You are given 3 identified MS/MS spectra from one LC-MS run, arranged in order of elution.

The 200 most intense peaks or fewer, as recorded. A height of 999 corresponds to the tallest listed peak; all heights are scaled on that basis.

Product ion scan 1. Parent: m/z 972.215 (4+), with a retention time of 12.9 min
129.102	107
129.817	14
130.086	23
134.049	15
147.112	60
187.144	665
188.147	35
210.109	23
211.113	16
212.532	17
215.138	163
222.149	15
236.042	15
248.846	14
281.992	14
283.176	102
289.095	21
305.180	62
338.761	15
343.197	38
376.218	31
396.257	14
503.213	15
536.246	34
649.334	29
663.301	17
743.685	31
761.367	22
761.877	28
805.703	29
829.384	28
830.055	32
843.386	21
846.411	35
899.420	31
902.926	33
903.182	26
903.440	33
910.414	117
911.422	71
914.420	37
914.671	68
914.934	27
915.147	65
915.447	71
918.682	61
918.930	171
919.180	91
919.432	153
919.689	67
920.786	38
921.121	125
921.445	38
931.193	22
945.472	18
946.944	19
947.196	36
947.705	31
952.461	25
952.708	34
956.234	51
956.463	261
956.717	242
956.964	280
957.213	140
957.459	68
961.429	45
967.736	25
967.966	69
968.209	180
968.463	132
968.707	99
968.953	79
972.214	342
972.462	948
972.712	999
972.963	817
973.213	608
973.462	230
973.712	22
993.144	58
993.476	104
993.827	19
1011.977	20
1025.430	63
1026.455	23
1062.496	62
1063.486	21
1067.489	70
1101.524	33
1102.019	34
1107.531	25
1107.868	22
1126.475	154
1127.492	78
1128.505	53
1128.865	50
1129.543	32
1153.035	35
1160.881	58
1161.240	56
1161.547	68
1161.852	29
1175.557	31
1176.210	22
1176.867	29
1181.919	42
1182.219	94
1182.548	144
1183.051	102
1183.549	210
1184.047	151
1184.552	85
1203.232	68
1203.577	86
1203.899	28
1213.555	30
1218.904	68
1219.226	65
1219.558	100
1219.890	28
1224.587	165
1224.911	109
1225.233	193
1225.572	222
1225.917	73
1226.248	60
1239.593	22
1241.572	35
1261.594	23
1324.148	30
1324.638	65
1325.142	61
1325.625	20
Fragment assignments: 147.112 -> y1+, 305.180 -> y3+, 376.218 -> y4+, 536.246 -> y5+, 649.334 -> y6+, 910.414 -> y8+, 1025.430 -> y9+, 1126.475 -> y10+, 1239.593 -> y11+, 761.367 -> y14++, 956.463 -> y17++, 829.384 -> y21+++, 1224.587 -> y31+++, 918.682 -> y31++++, 946.944 -> y32++++, 215.138 -> b2+, 343.197 -> b3+, 1101.524 -> b18++, 1324.148 -> b22++, 920.786 -> b23+++, 1213.555 -> b31+++, 129.102 -> y1-H2O+, 130.086 -> y1-NH3+, 846.411 -> y8-CH4SO+, 187.144 -> a2+, 967.966 -> p-NH3++++, 972.214 -> p++++, 283.176 -> int. PGK, 289.095 -> int. C[Carbamidomethyl]AG, 396.257 -> int. PGKI, 188.147 -> a2+ M+1, 911.422 -> y8+ M+1, 918.930 -> y31++++ M+1, 919.180 -> y31++++ M+2, 919.432 -> y31++++ M+3, 947.196 -> y32++++ M+1, 956.964 -> y17++ M+1, 957.459 -> y17++ M+2, 968.209 -> p-NH3++++ M+1, 968.463 -> p-NH3++++ M+2, 968.707 -> p-NH3++++ M+3, 972.462 -> p++++ M+1, 972.712 -> p++++ M+2, 972.963 -> p++++ M+3, 1102.019 -> b18++ M+1, 1324.638 -> b22++ M+1, 1325.142 -> b22++ M+2
Putative peptide: TLQC[Carbamidomethyl]ANIQLRSDEEC[Carbamidomethyl]RQVYPGKITDNM[Oxidation]LC[Carbamidomethyl]AGTK
Assignment confidence: high, 99%
Elemental formula: C159H265N49O56S4; Calculated monoisotopic mass: 3884.8278 Da; Bonds covered: 17 of 32

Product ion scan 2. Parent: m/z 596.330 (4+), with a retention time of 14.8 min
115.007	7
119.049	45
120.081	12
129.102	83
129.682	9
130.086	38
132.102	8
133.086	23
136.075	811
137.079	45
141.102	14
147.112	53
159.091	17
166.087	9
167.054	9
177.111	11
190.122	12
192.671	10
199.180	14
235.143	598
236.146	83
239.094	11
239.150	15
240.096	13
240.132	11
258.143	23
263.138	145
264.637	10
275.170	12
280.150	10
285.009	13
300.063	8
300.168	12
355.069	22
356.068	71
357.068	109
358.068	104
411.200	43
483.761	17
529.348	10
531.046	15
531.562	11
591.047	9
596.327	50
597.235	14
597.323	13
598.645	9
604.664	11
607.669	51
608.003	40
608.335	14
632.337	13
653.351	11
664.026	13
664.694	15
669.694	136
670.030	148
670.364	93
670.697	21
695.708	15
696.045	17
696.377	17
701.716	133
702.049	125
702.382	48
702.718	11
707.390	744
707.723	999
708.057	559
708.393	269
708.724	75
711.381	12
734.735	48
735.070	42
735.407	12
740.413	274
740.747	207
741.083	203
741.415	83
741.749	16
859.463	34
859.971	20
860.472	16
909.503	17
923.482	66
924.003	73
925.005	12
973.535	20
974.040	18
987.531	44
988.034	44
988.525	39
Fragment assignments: 147.112 -> y1+, 275.170 -> y2+, 632.337 -> y5+, 607.669 -> y14+++, 669.694 -> y15+++, 707.390 -> y16+++, 740.413 -> y17+++, 263.138 -> b2+, 129.102 -> y1-H2O+, 130.086 -> y1-NH3+, 258.143 -> y2-NH3+, 235.143 -> a2+, 596.327 -> p++++, 300.168 -> int. LW, 136.075 -> Y immonium, 159.091 -> W immonium, 137.079 -> Y immonium M+1, 236.146 -> a2+ M+1, 608.003 -> y14+++ M+1, 608.335 -> y14+++ M+2, 670.030 -> y15+++ M+1, 670.364 -> y15+++ M+2, 670.697 -> y15+++ M+3, 707.723 -> y16+++ M+1, 708.057 -> y16+++ M+2, 708.393 -> y16+++ M+3, 740.747 -> y17+++ M+1, 741.083 -> y17+++ M+2, 741.415 -> y17+++ M+3
Putative peptide: YVLWIRETIRKYETQQQK
Assignment confidence: fairly high, 90%
Elemental formula: C109H172N30O30; Calculated monoisotopic mass: 2381.2856 Da; Bonds covered: 7 of 17

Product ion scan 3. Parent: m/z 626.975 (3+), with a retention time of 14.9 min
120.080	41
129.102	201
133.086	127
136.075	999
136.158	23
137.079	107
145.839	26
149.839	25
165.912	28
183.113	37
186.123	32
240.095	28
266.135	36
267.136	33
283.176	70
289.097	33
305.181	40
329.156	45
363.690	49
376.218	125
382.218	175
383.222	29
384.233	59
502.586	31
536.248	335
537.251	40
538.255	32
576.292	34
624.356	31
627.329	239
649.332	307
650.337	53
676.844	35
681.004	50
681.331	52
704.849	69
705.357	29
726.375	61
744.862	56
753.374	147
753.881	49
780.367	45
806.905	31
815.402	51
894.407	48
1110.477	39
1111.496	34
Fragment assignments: 305.181 -> y3+, 376.218 -> y4+, 536.248 -> y5+, 649.332 -> y6+, 780.367 -> y7+, 894.407 -> y8+, 1110.477 -> y10+, 704.849 -> y13++, 753.374 -> y14++, 502.586 -> y14+++, 129.102 -> y1-H2O+, 744.862 -> y14-NH3++, 183.113 -> a2+, 186.123 -> int. GK, 283.176 -> int. PGK, 289.097 -> int. C[Carbamidomethyl]AG, 136.075 -> Y immonium, 137.079 -> Y immonium M+1, 537.251 -> y5+ M+1, 650.337 -> y6+ M+1, 753.881 -> y14++ M+1
Putative peptide: [Gln->pyro-Glu]-QVYPGKITDNMLC[Carbamidomethyl]AGTK
Assignment confidence: high, 99%
Elemental formula: C81H131N21O26S2; Calculated monoisotopic mass: 1877.9016 Da; Bonds covered: 9 of 16

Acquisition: This sample is of Homo sapiens origin. Protease for the digest: trypsin. The data were collected using HCD fragmentation.